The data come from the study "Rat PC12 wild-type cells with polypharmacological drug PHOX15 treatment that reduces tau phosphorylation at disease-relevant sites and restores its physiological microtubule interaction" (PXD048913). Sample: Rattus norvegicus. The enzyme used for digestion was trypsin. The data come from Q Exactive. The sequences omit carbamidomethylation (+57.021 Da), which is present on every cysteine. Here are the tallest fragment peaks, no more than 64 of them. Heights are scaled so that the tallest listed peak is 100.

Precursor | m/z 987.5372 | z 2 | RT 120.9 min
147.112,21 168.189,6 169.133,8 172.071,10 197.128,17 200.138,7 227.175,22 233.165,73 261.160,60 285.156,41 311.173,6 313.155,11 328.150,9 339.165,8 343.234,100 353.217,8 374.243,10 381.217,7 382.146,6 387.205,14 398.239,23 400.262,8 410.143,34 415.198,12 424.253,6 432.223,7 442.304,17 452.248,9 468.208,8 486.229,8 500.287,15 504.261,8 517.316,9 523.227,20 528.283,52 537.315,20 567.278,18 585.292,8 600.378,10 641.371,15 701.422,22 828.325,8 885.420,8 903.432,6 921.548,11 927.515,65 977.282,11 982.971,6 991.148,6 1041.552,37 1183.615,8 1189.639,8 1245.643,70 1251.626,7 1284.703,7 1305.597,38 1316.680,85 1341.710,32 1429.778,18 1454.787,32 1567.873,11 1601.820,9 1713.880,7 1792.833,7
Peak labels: y1 +K (147.112), y3 +PV (343.234), y4 +V (442.304), y6 +AS (600.378), y7 +T (701.422), y9 +PE (927.515), y10 +N (1041.552), y12 +GF (1245.643), y13 +A (1316.680), y14 +L (1429.778), b2 +FL (261.160), b3 +L (374.243), b5-17 (528.283), b6-17 (641.371), a2 (233.165), internal VP-28 (169.133), internal GN (172.071), internal VP (197.128), internal LL (227.175), internal LGN (285.156), internal PET (328.150), internal LLGN (398.239), internal PETASV (585.292)
Peptide matches:
* FLLGNLAGFNPETASVPVK (99%)
Precursor error: -1.2 ppm
Bond coverage: 12 of 18
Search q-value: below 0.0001
Protein match: Isoleucine--tRNA ligase, mitochondrial (Iars2, A0A0G2K261)
Position in protein: 732-750
Taxon: Rattus norvegicus
Observed mass: 1973.060 Da